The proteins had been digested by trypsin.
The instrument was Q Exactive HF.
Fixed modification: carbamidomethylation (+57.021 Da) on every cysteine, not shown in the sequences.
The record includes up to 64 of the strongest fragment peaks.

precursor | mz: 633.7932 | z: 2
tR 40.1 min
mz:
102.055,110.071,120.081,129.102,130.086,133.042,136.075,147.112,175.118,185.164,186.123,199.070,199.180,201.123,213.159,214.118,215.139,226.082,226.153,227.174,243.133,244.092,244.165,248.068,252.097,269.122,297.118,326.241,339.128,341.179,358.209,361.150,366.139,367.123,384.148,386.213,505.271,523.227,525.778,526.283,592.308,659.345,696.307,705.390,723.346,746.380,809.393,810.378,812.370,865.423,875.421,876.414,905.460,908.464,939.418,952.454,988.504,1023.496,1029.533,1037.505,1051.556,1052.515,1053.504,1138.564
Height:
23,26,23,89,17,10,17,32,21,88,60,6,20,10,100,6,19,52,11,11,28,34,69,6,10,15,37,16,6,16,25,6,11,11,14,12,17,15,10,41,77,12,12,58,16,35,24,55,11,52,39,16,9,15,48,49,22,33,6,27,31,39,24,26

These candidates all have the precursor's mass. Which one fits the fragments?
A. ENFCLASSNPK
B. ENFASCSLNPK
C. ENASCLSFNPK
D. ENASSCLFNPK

Choose C, ENASCLSFNPK. Matching b and y ions: 6 for A, 6 for B, 10 for C and 8 for D.

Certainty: 0.99
Ion assignments: 129.102 is y1-H2O | 592.308 is y5 | 244.165 is y2 | 705.390 is y6 | 865.423 is y7 | 226.082 is b2-H2O | 952.454 is y8 | 297.118 is b3-H2O | 244.092 is b2 | 1023.496 is y9 | 147.112 is y1 | 358.209 is y3 | 120.081 is F immonium | 102.055 is a1 | 130.086 is y1-NH3 | 505.271 is y4 | 341.179 is y3-NH3 | 384.148 is b4-H2O | 226.153 is y2-H2O | 133.042 is C(cam) immonium